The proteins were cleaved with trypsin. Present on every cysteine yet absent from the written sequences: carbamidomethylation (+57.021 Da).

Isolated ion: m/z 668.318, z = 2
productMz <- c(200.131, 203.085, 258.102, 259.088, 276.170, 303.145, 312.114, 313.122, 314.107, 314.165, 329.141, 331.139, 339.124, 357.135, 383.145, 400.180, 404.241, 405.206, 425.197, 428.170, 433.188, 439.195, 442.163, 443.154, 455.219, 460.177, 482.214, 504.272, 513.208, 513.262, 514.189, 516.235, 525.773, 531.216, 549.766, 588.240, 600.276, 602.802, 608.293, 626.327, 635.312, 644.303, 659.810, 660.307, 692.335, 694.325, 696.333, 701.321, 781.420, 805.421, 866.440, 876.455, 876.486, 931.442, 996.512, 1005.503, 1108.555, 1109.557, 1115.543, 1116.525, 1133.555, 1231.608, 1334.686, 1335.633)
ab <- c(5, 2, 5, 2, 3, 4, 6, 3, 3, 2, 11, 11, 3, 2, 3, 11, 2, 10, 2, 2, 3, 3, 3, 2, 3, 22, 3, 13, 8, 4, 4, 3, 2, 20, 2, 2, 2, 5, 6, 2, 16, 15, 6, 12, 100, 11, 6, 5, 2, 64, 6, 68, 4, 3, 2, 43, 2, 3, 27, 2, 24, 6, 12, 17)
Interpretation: MAQEALGMVETR
Assignment confidence: 0.99
Alternative assignments: none found
PTMs: none | Cleavages seen: 10 of 11 | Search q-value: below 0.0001 | Precursor neutral mass: 1334.621 Da
Explained peaks: 203.085 (b2), 276.170 (y2), 303.145 (a3), 329.141 (internal-AQE), 331.139 (b3), 400.180 (internal-AQEA), 405.206 (y3), 443.154 (b4-NH3), 460.177 (b4), 504.272 (y4), 513.208 (b5-H2O), 514.189 (b5-NH3), 531.216 (b5), 602.802 (y11^2+), 635.312 (y5), 644.303 (b6), 659.810 (parent-NH3^2+), 692.335 (y6), 701.321 (b7), 805.421 (y7), 876.455 (y8), 931.442 (b9), 1005.503 (y9), 1115.543 (y10-H2O), 1116.525 (y10-NH3), 1133.555 (y10), 1335.633 (parent)